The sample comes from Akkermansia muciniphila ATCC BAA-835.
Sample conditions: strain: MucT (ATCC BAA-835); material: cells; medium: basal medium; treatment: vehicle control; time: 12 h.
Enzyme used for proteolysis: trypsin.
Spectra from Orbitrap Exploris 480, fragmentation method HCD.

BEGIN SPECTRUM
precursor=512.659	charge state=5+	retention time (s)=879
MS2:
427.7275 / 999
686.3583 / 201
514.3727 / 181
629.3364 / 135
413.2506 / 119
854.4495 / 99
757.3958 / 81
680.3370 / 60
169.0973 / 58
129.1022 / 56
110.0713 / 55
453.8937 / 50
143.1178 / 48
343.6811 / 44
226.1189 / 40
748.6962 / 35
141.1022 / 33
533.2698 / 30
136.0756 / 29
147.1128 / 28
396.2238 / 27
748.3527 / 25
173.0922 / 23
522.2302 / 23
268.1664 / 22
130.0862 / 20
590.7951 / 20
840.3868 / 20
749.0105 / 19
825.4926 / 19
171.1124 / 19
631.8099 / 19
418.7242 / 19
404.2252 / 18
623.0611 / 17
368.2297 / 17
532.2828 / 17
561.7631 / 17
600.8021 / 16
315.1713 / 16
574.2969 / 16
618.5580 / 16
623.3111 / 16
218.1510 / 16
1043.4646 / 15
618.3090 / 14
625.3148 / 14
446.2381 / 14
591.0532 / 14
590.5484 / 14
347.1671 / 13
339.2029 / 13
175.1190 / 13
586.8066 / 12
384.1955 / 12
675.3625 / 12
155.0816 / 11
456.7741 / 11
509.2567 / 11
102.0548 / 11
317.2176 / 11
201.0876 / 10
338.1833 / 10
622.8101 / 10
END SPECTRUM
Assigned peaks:
- 147.1128: y1 +K
- 218.1510: y2 +A
- 317.2176: y3 +V
- 574.2969: y10^2
- 631.8099: y11^2 +D
- 680.3370: y12^2 +P
- 453.8937: y12^3
- 625.3148: y16^3
- 201.0876: b2 +AE
- 686.3583: b6
- 343.6811: b6^2
- 532.2828: b9^2 +TYI
- 600.8021: b10^2 +H
- 748.3527: b19^3
- 129.1022: y1-H2O
- 130.0862: y1-NH3
- 622.8101: y11-H2O^2
- 173.0922: a2
- 509.2567: precursor-NH3^5
- 102.0548: Imm-E
- 110.0713: Imm-H
- 136.0756: Imm-Y
- 623.3111: y11-H2O^2+i
Best match: AEKNKDTYIHPDNSRFPNDVAK
Match confidence: high, 90%
Alternative assignments: none
Chemical formula: C111H171N33O37 | Calculated mass: 2558.2514 Da | From protein: Sulfatase (Amuc_0451, B2UNH7) | Protein's organism: Akkermansia muciniphila | Measured neutral mass: 2558.259 Da | Residues the ladder does not order: A1-E2, K3-D6, T7-I9, N13-D19
Likely interfering peptide: GLPAGPGAATGR (2+, m/z 512.78): b2 171.1124, y1 175.1190, b3 268.1664, b4 339.2029, b5 396.2238, y4 404.2252, y7 629.3364, y9 757.3958, y10 854.4495